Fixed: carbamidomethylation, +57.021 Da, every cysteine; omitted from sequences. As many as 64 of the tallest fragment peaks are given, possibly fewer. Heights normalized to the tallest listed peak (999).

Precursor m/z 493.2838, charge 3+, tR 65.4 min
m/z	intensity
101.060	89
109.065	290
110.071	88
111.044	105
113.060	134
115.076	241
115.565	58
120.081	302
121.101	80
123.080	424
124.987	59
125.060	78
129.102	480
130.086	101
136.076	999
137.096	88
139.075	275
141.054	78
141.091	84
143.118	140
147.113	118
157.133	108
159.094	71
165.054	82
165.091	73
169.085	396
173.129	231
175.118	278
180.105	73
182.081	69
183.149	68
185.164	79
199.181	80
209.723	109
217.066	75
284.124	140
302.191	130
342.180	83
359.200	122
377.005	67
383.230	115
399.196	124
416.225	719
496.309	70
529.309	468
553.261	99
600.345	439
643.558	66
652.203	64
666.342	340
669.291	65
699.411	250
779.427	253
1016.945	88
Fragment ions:
* 175.118 = y1
* 180.105 = y3^2
* 183.149 = a2
* 284.124 = internal PGE
* 342.180 = y3-NH3
* 359.200 = y3
* 383.230 = internal PTAI
* 399.196 = y4-NH3
* 416.225 = y4
* 529.309 = y5
* 553.261 = internal PGEPTA
* 600.345 = y6
* 666.342 = b7
* 699.411 = y7
* 779.427 = b8
Matches: {"LPGEPTAIVALGPSR": "firm, 99%"}
Modifications: none
Chemical formula: C66H112N18O20
Calculated monoisotopic mass: 1476.8300 Da
Mass error: -0.3 ppm
Explained intensity: 36%
Backbone bonds with an ion: 7 of 14
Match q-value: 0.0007
Source protein: Photosynthesis system II assembly factor Ycf48/Hcf136-like domain-containing protein (PTTT1_LOCUS40653, A0A8J9SFF9)
Taxon: Phaeodactylum tricornutum
Stretches of unproven order: L1-A7, P13-S14

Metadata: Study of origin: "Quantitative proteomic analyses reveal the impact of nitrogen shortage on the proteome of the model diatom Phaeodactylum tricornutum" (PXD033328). The material is from Phaeodactylum tricornutum. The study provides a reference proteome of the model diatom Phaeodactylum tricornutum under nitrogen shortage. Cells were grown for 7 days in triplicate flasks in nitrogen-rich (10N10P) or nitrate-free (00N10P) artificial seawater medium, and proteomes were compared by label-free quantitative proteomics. Recorded for this sample: strain: Pt1 CCMP2561; material: cells; time: 7 days. Proteolysis: trypsin. How were the spectra acquired? On Q Exactive HF, using HCD.